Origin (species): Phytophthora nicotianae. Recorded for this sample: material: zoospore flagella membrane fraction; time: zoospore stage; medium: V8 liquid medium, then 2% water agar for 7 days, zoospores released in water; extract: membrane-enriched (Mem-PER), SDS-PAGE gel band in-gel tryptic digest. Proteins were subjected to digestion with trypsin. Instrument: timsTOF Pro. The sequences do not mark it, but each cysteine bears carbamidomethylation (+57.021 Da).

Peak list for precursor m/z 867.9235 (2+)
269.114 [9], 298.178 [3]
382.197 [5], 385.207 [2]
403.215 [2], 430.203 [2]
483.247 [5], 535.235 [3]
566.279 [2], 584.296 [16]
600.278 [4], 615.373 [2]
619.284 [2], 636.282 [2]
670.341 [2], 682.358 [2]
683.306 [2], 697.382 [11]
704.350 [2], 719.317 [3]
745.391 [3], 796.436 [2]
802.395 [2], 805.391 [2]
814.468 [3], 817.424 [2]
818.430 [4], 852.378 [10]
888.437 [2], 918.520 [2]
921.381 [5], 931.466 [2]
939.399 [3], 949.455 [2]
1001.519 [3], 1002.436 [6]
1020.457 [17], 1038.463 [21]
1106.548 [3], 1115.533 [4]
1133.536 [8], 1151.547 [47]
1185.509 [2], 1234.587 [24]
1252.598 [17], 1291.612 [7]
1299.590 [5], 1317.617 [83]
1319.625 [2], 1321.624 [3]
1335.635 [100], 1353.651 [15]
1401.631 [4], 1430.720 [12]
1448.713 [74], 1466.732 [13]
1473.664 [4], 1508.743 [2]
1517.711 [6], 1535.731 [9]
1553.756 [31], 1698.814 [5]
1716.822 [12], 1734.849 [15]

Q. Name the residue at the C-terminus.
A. Y, tyrosine.

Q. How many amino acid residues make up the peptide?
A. 17 residues.

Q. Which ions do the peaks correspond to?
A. 269.114 is y2 | 382.197 is y3 | 483.247 is y4 | 535.235 is b6 | 566.279 is y5-H2O | 584.296 is y5 | 636.282 is b7 | 697.382 is y6 | 719.317 is b8-H2O | 796.436 is y7 | 921.381 is b10-H2O | 939.399 is b10 | 1020.457 is b11-H2O | 1038.463 is b11 | 1133.536 is b12-H2O | 1151.547 is b12 | 1234.587 is b13-H2O | 1252.598 is b13 | 1335.635 is b14-H2O | 1353.651 is b14 | 1448.713 is b15-H2O | 1466.732 is b15 | 1535.731 is b16-H2O | 1553.756 is b16

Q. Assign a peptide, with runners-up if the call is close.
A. TTGSTSTTDSVITTLSY
Match probability: 0.99

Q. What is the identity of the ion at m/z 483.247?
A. m/z 483.247 = y4; the last 4 residues (TLSY), charge 1+.

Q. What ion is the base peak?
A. The ion at m/z 1335.635 is b14-H2O, corresponding to the first 14 residues (TTGSTSTTDSVITT), charge 1+ after loss of water.

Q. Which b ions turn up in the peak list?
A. b6, b7, b10, b11, b12, b13, b14, b15 and b16.